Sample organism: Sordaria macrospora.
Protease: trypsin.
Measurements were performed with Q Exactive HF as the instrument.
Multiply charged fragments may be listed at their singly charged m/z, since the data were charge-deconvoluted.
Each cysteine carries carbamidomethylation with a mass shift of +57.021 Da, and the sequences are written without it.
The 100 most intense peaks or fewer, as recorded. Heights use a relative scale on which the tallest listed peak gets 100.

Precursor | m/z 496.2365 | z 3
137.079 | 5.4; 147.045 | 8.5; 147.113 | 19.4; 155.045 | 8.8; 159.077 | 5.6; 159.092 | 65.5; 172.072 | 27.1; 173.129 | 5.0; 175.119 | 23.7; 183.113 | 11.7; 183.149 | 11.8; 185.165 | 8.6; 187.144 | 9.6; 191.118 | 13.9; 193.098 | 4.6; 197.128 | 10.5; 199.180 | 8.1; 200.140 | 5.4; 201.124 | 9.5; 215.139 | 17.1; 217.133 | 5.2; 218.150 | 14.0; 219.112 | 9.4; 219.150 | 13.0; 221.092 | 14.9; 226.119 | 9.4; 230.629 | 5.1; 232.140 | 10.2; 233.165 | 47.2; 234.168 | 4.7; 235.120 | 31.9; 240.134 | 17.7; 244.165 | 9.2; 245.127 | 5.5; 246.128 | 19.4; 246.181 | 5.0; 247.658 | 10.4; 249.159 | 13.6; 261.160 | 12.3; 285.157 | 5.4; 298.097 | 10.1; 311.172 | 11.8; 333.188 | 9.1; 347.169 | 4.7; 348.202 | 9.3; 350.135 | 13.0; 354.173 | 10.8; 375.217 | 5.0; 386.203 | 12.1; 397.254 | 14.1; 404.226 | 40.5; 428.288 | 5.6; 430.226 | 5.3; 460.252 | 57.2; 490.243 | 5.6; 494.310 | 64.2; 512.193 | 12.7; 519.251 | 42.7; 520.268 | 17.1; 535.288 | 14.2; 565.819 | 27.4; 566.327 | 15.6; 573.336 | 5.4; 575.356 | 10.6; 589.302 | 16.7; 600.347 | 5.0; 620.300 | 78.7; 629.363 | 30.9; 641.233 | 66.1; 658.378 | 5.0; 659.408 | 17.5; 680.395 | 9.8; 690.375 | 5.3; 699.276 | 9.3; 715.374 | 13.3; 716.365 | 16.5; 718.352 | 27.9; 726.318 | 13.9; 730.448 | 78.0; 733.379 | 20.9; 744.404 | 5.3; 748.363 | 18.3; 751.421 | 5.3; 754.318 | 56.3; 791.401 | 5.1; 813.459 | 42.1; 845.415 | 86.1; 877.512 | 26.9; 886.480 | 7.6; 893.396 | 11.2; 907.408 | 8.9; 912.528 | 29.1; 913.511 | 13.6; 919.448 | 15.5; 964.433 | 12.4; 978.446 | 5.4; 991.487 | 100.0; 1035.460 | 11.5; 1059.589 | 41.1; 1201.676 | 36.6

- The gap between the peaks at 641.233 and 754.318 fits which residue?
  The spacing of 113.085 matches leucine or isoleucine (L/I), whose residue mass is 113.084.

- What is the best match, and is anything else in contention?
  1. HCVDEILTDATGR (confidence 0.99)

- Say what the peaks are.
  y1 +R: 175.119
y2 +G: 232.140
y3 +T: 333.188
y4 +A: 404.226
y5 +D: 519.251
y6 +T: 620.300
y7 +L: 733.379
b2 +HC: 298.097
b4 +VD: 512.193
b5 +E: 641.233
b6 +I: 754.318
y7-H2O: 715.374
y7-NH3: 716.365

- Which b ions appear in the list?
  b2, b4, b5 and b6.

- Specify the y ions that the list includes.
  y1, y2, y3, y4, y5, y6 and y7.